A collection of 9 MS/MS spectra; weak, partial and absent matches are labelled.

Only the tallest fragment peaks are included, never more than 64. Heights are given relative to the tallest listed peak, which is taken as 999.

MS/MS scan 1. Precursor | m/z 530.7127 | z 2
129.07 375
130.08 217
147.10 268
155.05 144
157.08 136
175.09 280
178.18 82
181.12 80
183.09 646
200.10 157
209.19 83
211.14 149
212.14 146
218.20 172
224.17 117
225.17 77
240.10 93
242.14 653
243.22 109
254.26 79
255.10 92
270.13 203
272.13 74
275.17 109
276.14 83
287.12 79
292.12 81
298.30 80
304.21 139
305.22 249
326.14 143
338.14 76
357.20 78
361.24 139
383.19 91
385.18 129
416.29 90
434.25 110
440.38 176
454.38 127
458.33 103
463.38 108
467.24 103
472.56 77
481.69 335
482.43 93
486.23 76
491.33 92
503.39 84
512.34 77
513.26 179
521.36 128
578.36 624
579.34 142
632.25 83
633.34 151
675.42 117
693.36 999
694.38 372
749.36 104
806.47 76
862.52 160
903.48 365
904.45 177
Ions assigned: 147.10 is y1 +K, 218.20 is y2 +A, 305.22 is y3 +S, 434.25 is y4 +E, 521.36 is y5 +S, 578.36 is y6 +G, 693.36 is y7 +D, 806.47 is y8 +L, 255.10 is b2 +SS[+79.9663], 129.07 is y1-H2O, 200.10 is y2-H2O, 287.12 is y3-H2O, 416.29 is y4-H2O, 338.14 is y7-H2O^2, 157.08 is b2-H3PO4, 270.13 is b3-H3PO4, 385.18 is b4-H3PO4, 512.34 is a5, 481.69 is precursor-H3PO4^2, 579.34 is y6 13C, 694.38 is y7 13C
Ranked matches:
  SS[+79.9663]LDGSESAK (65%)
  S[+79.9663]SLDGSESAK (35%)
The fragments leave the site open.
Observed mass: 1059.411 Da

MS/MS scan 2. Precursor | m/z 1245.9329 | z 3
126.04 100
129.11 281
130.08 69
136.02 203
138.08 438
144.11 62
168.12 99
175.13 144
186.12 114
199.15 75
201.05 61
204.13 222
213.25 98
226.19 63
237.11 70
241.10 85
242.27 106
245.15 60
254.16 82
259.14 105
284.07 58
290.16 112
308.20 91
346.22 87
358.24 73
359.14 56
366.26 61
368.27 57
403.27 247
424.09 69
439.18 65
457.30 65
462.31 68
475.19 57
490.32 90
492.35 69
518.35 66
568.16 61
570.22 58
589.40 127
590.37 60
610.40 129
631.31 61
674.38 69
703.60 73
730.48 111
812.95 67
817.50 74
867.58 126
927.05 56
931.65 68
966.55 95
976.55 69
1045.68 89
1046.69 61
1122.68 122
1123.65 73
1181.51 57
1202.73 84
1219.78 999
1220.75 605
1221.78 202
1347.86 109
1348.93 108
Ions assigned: 175.13 is y1 +R, 403.27 is y3 +ID, 518.35 is y4 +D, 631.31 is y5 +I, 730.48 is y6 +V, 867.58 is y7 +H, 966.55 is y8 +V, 1122.68 is y10 +GV, 1219.78 is y11 +P, 610.40 is y11^2, 1347.86 is y12 +K, 674.38 is y12^2, 308.20 is b3 +GSY, 439.18 is b4 +M, 568.16 is b5 +E, 1181.51 is b10, 1202.73 is y11-NH3, 976.55 is b17-H3PO4^2, 290.16 is y2 or b3-H2O, 136.02 is imm(Y), 1123.65 is y10 13C, 1220.75 is y11 13C, 1348.93 is y12 13C
Ranked matches:
  GSYMEVEDNRS[+79.9663]QVETEDLILKPGVVHVIDIDR (55%)
  GSYMEVEDNRSQVET[+79.9663]EDLILKPGVVHVIDIDR (45%)
The fragments leave the site open.
Observed mass: 3734.777 Da

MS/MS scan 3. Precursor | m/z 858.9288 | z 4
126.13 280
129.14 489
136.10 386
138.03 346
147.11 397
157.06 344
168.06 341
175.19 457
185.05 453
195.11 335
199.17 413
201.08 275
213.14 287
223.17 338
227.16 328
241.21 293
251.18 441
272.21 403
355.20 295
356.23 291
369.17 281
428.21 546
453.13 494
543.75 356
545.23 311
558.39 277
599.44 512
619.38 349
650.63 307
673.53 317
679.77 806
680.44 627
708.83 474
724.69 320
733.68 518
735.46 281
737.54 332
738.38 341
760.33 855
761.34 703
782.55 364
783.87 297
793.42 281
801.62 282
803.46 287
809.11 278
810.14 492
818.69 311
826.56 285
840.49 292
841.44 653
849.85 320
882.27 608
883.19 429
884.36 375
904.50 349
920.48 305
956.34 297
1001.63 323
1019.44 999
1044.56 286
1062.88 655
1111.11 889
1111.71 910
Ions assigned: nothing assigned
Ranked matches: unassigned
Observed mass: 3431.686 Da

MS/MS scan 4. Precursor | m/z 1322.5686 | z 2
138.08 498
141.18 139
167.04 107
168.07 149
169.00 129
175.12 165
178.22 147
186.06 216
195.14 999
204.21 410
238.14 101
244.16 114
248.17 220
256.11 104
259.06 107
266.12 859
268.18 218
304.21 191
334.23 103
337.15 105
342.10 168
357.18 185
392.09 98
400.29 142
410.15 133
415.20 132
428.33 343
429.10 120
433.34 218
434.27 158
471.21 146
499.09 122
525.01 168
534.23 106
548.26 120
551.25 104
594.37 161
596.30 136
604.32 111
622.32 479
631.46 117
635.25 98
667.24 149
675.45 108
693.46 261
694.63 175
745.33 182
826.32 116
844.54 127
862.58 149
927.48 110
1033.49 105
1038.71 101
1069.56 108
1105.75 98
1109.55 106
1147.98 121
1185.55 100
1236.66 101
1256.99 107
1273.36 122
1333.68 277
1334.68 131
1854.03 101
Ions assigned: 175.12 is y1 +R, 304.21 is y2 +E, 433.34 is y3 +E, 548.26 is y4 +D, 635.25 is y5 +S, 862.58 is y7 +VQ, 195.14 is b2 +GH, 266.12 is b3 +A, 551.25 is b6 +PST, 622.32 is b7 +A, 693.46 is b8 +A, 415.20 is y3-H2O, 745.33 is y6-H2O, 1236.66 is y11-H3PO4, 1333.68 is y12-H3PO4, 1854.03 is y18-H3PO4, 248.17 is b3-H2O, 604.32 is b7-H2O, 675.45 is b8-H2O, 167.04 is a2, 238.14 is a3, 594.37 is a7, 1185.55 is y10-H2O or a14
Ranked matches:
  GHAPSTAAPAPSPAPMSSS[+79.9663]VQSDEER (55%)
  GHAPSTAAPAPSPAPMSSSVQS[+79.9663]DEER (25%)
  GHAPSTAAPAPSPAPMSS[+79.9663]SVQSDEER (10%)
  GHAPSTAAPAPSPAPMS[+79.9663]SSVQSDEER (5%)
The fragments leave the site open.
Observed mass: 2643.123 Da

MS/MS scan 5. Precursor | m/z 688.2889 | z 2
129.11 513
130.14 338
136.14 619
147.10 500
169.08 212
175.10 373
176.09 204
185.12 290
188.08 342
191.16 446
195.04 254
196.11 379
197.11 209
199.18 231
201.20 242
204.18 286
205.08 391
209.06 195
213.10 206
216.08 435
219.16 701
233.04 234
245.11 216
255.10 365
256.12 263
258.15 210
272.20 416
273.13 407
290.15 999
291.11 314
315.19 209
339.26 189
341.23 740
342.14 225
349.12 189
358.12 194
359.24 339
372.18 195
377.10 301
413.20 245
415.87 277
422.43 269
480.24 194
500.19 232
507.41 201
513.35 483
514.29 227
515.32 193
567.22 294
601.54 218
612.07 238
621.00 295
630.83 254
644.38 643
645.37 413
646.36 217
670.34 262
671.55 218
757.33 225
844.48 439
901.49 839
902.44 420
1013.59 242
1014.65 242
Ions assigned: 147.10 is y1 +K, 204.18 is y2 +G, 341.23 is y3 +H, 513.35 is y5 +TA, 644.38 is y6 +M, 757.33 is y7 +L, 844.48 is y8 +S, 901.49 is y9 +G, 129.11 is y1-H2O, 377.10 is b4-H3PO4, 136.14 is imm(Y), 902.44 is y9 13C
Ranked matches:
  GSS[+79.9663]YGSLMTAHGK (70%)
  GS[+79.9663]SYGSLMTAHGK (25%)
The fragments leave the site open.
Observed mass: 1374.563 Da

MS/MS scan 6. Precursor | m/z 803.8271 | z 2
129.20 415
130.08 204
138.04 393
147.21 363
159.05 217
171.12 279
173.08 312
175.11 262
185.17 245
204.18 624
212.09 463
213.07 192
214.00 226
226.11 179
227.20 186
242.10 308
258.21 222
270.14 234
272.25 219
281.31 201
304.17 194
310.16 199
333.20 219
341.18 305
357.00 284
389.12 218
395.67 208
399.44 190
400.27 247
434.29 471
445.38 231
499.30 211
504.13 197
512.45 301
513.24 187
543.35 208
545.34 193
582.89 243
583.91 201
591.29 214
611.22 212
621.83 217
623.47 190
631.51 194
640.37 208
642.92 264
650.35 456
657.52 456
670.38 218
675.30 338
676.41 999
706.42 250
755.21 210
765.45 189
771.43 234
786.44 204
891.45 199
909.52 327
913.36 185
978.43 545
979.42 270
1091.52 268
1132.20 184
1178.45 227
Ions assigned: 147.21 is y1 +K, 204.18 is y2 +G, 333.20 is y3 +E, 434.29 is y4 +T, 650.35 is y6 +SE, 765.45 is y7 +D, 909.52 is y9 +GS, 159.05 is b2 +AS, 129.20 is y1-H2O, 545.34 is y5-H2O, 891.45 is y9-H2O, 978.43 is y10-H3PO4, 1091.52 is y11-H3PO4, 640.37 is y13-H3PO4^2, 212.09 is b3-H2O, 400.27 is b5-H2O, 657.52 is b8-H3PO4, 670.38 is a7, 979.42 is y10-H3PO4 13C
Ranked matches:
  ASATSLS[+79.9663]GSDSETEGK (60%)
  ASATSLSGS[+79.9663]DSETEGK (15%)
  ASATS[+79.9663]LSGSDSETEGK (15%)
The fragments leave the site open.
Observed mass: 1605.640 Da

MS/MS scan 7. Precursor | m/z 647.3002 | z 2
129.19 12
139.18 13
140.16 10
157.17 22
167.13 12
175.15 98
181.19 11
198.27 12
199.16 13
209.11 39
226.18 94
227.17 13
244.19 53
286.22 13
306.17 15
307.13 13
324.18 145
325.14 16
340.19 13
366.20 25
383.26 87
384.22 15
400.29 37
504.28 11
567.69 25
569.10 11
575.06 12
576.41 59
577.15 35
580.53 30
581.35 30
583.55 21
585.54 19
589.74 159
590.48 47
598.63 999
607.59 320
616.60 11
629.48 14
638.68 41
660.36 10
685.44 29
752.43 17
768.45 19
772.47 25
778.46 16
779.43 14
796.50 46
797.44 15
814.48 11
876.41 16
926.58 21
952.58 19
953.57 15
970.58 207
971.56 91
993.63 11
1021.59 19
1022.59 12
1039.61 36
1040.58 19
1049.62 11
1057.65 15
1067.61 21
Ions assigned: 175.15 is y1 +R, 400.29 is y3 +PQ, 685.44 is y6 +SPT, 772.47 is y7 +S, 970.58 is y9 +PT, 324.18 is b2 +RS[+79.9663], 157.17 is y1-H2O, 383.26 is y3-NH3, 580.53 is y5-H2O, 1039.61 is y10-H3PO4, 226.18 is b2-H3PO4, 796.50 is b8-H3PO4, 1021.59 is b10-H3PO4, 598.63 is precursor-H3PO4^2, 384.22 is y3-NH3 13C, 797.44 is b8-H3PO4 13C, 971.56 is y9 13C, 1022.59 is b10-H3PO4 13C, 1040.58 is y10-H3PO4 13C
Ranked matches:
  RS[+79.9663]PTSSPTPQR (90%)
Backbone bonds with an ion: 5 of 10; Observed mass: 1292.586 Da

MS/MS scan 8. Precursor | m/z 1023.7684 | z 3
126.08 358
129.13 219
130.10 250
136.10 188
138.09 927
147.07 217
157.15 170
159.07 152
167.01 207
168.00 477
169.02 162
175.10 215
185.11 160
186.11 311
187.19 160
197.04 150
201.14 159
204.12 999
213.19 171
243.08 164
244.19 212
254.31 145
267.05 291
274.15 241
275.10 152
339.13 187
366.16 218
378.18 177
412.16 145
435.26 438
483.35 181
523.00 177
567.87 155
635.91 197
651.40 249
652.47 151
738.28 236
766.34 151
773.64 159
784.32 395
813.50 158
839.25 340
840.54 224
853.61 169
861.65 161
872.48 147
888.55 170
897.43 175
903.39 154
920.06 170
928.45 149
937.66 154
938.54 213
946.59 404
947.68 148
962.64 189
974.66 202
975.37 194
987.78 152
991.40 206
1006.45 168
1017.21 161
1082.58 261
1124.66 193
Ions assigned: nothing assigned
Ranked matches: unidentified
Observed mass: 3068.283 Da

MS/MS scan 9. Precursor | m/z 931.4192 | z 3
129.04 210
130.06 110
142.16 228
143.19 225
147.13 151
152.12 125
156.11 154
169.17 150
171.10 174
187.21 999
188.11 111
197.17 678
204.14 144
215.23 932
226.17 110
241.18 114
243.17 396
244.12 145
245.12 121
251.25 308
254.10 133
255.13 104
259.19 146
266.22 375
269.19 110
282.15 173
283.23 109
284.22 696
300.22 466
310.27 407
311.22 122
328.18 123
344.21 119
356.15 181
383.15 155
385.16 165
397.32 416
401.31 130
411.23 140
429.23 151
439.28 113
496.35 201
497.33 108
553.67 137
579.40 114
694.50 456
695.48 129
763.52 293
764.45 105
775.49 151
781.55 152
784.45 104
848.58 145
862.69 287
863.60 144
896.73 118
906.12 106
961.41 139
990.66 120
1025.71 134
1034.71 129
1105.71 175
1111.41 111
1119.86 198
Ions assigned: 147.13 is y1 +K, 284.22 is y2 +H, 397.32 is y3 +L, 496.35 is y4 +V, 694.50 is y6 +PT, 215.23 is b2 +LT, 328.18 is b3 +L, 266.22 is y2-H2O, 579.40 is y5-H2O, 763.52 is y7-H3PO4, 990.66 is y9-H3PO4, 1105.71 is y10-H3PO4, 1034.71 is y18-H3PO4^2, 197.17 is b2-H2O, 310.27 is b3-H2O, 439.28 is b4-H2O, 187.21 is a2, 300.22 is a3, 695.48 is y6 13C, 764.45 is y7-H3PO4 13C
Ranked matches:
  LTLEGLEEDEDDDDDKVS[+79.9663]PTVLHK (98%)
Backbone bonds with an ion: 7 of 23; Observed mass: 2791.236 Da

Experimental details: Sample from Mus musculus. Measured on Orbitrap Fusion Lumos. Fragments were measured at unit resolution, so match them within 0.5 m/z.